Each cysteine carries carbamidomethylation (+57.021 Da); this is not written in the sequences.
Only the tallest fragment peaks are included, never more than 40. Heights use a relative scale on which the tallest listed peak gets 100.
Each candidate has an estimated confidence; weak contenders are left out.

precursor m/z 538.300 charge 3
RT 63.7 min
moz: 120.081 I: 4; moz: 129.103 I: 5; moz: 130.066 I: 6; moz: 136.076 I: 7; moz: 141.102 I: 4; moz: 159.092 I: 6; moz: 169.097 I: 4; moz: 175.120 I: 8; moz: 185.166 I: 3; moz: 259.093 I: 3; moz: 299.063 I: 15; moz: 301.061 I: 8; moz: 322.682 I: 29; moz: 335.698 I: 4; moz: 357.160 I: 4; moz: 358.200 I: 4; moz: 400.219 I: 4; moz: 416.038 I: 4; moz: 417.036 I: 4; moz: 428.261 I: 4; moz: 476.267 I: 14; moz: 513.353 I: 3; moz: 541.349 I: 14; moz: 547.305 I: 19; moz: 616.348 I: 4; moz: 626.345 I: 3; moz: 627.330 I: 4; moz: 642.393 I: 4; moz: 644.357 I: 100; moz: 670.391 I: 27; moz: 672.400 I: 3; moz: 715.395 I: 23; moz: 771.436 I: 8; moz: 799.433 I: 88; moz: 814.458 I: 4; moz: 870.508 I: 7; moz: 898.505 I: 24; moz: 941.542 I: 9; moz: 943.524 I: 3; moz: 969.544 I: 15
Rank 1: RGLTLEEVAPAGMLR
Reliability: 99%
Elemental formula: C69H121N21O21S
Intensity explained: 85%
Bond coverage: 9 of 14
Order taken from the database: R1-T4, G12-L14
Annotated peaks:
int. AP-CO: 141.10
int. AP: 169.10
y1: 175.12
int. EE: 259.09
y6²⁺: 322.68
b6²⁺: 335.70
int. PAGM: 357.16
y7²⁺: 358.20
b7²⁺: 400.22
b4: 428.26
y4: 476.27
a5: 513.35
b5: 541.35
y5: 547.31
y6-NH3: 627.33
a6: 642.39
y6: 644.36
b6: 670.39
y7: 715.40
a7: 771.44
b7: 799.43
y8: 814.46
a8: 870.51
b8: 898.51
a9: 941.54
b9: 969.54

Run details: The peptides result from digestion with trypsin. Mass spectrometer: Q Exactive. Fragmentation method: HCD.